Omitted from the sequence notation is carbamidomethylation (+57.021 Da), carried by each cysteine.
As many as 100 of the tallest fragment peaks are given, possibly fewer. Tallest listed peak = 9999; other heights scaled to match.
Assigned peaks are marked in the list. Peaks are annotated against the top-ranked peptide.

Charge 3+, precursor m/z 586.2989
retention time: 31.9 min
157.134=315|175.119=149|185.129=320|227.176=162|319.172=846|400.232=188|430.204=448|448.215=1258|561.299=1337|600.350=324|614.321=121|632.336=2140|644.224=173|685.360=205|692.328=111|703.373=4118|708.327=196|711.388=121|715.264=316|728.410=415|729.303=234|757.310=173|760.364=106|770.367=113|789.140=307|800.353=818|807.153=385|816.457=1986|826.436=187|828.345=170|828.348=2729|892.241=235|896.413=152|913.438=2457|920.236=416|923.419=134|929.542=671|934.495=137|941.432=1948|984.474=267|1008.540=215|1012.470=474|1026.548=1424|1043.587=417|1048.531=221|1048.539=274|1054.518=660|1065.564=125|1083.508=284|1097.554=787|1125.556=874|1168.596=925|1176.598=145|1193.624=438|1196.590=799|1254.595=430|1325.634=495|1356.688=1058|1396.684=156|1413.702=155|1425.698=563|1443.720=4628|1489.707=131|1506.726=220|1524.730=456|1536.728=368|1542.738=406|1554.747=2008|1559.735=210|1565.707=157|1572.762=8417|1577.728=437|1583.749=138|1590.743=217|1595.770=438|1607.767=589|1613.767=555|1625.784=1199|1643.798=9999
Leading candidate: not identified
Neutral mass: 1755.875 Da

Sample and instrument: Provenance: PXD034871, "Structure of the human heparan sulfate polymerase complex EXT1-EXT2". Sample organism: Homo sapiens. Recorded for this sample: strain: FreeStyle 293-F; material: purified recombinant protein complex (EXT1-EXT2); genotype: co-expression of N-terminally truncated EXT1 and EXT2 (His-tagged, secreted); extract: in-gel trypsin digest. Digestion protease: trypsin. Instrument = Q Exactive.